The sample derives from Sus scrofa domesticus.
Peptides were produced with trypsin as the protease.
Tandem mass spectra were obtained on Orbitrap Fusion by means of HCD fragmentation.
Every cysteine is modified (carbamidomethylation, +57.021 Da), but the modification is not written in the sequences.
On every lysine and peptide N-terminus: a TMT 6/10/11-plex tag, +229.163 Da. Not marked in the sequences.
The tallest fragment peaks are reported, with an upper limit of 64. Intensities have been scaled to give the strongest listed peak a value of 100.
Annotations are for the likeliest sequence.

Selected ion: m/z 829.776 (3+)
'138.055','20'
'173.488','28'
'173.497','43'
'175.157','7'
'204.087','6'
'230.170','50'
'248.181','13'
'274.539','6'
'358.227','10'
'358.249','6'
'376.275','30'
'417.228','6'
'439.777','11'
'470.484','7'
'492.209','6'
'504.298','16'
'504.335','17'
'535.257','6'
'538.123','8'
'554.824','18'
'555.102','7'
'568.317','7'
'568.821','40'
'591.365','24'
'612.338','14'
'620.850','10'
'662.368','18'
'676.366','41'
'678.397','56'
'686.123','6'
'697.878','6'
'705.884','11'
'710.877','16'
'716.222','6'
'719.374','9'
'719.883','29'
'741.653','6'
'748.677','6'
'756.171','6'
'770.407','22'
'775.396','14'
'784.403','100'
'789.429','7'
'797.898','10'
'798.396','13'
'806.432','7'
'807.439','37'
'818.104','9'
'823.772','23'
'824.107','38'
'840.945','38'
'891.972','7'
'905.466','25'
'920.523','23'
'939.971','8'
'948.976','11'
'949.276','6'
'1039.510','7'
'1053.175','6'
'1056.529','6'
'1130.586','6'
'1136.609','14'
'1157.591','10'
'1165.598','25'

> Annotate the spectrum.
- y1 +K, 376.275
- y2 +Q, 504.335
- y3 +S, 591.365
- y4 +S, 678.397
- y5 +E, 807.439
- y6 +L, 920.523
- y8 +SE, 1136.609
- b1 +Q, 358.227
- b2++ +K, 358.249
- b3++ +Y, 439.777
- b4++ +E, 504.298
- b5++ +E, 568.821
- b6++ +S, 612.338
- b7++ +Q, 676.366
- b8++ +S, 719.883
- b9++ +E, 784.403
- b10++ +L, 840.945
- b11++ +E, 905.466
- b12++ +S, 948.976
- b14++ +SQ, 1056.529
- y5-H2O, 789.429
- b8-H2O++, 710.877
- b9-H2O++, 775.396
- b12-H2O++, 939.971
- precursor-H2O+++, 823.772
- precursor-NH3+++, 824.107
- cleaved tag, 230.170

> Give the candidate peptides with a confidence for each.
QKYEESQSELESSQK
Certainty: 99%

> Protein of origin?
Myosin-7 (MYH7, P79293), residues 1458 to 1472; the same sequence is also encoded elsewhere (other genes: 22).

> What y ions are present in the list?
y1, y2, y3, y4, y5, y6 and y8.